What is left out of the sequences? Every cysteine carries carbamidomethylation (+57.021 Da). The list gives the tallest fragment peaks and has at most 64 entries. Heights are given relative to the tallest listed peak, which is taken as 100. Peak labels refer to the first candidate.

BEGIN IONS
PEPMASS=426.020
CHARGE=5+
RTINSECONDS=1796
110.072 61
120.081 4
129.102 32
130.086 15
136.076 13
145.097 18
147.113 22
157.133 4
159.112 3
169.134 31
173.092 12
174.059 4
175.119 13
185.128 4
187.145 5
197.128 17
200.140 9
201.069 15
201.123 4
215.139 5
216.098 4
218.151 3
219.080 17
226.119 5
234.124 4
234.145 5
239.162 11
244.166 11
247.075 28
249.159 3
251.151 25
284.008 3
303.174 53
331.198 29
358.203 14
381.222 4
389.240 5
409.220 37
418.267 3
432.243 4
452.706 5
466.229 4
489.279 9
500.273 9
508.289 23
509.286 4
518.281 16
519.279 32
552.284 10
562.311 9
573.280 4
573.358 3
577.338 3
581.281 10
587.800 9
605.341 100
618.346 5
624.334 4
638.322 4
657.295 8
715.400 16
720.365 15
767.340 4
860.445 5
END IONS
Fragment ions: imm(H) (110.072) | y1-H2O (129.102) | y1-NH3 (130.086) | imm(Y) (136.076) | y1 (147.113) | y2 (234.145) | b2 (251.151) | y3 (331.198) | y7^2+ (358.203) | SALH internal (409.220) | y4 (432.243) | b7^2+ (452.706) | y5 (519.279) | y11^2+ (562.311) | b10^2+ (581.281) | y6 (618.346) | y7 (715.400) | b6 (767.340)
Best candidate: LHTHYDHVSALHPVSTPSK
P(correct): 0.99
Modified residues: none | Share of listed intensity explained: 39% | Backbone bonds with an ion: 12 of 18 | Source protein: Dynein axonemal intermediate chain 7 (DNAI7, Q6TDU7) | Species: Homo sapiens | Observed mass: 2125.064 Da

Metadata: Sample from Homo sapiens. The technique used to fragment the peptides was HCD.